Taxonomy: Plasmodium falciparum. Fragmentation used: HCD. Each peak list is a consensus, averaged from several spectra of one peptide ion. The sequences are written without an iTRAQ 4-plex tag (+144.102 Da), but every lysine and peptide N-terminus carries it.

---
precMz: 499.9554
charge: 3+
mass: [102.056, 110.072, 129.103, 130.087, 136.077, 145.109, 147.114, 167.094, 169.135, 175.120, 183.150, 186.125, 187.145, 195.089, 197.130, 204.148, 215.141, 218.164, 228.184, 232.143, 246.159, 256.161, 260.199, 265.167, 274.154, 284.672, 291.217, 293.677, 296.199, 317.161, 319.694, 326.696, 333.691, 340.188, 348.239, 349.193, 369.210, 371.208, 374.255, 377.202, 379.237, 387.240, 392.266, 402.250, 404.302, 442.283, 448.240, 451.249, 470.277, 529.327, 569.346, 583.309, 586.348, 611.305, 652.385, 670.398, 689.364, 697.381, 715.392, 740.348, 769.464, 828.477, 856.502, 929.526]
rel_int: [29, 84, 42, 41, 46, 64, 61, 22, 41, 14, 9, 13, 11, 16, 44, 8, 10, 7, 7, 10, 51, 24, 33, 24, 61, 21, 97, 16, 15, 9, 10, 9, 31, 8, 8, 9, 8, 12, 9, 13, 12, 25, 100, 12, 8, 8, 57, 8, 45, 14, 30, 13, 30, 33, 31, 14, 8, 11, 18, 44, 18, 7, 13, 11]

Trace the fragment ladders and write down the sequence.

A neutral mass of 1496.844 Da follows from the precursor at m/z 499.9554 with charge 3+.

Start at 19.018 (water plus a proton) and follow the y series from the C-terminus:
y1 291.217: +272.199 = K(+144.10)
y2 392.266: +101.049 = T
y3 529.327: +137.061 = H
y4 586.348: +57.021 = G
y5 715.392: +129.044 = E
y6 828.477: +113.085 = L/I
y7 929.526: +101.049 = T
Last y ion to MH+: 568.33 = residues left unassigned

For the b series, read from the N-terminus and start from a proton (1.007):
b1 274.154: +273.147 = E with the terminal +144.10
b2 371.208: +97.054 = P
b3 470.277: +99.069 = V
b4 569.346: +99.069 = V
b5 670.398: +101.052 = T

Match = EPVVTLEGHTK, mass (calc.) = 1496.844 Da. The masses do not tell L from I, so that choice is not read from the ladders.

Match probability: 0.99
Peak annotations:
- 392.266: y2
- 291.217: y1
- 110.072: imm(H)
- 145.109: whole tag
- 274.154: b1
- 246.159: a1
- 470.277: b3
- 197.130: int(PV)
- 169.135: int(PV-CO)
- 652.385: b5-H2O
- 569.346: b4
- 586.348: y4
- 102.056: imm(E)
- 265.167: y3(2+)
- 256.161: y3-H2O(2+)
- 167.094: int(GH-CO)
- 284.672: y4-H2O(2+)
- 715.392: y5
- 195.089: int(GH)
- 293.677: y4(2+)
- 296.199: int(PVV)
- 529.327: y3
- 670.398: b5
- 371.208: b2
- 697.381: y5-H2O
- 187.145: int(TL-CO)
- 929.526: y7
- 215.141: int(TL)
- 374.255: y2-H2O
- 349.193: y5-H2O(2+)
- 442.283: a3
- 828.477: y6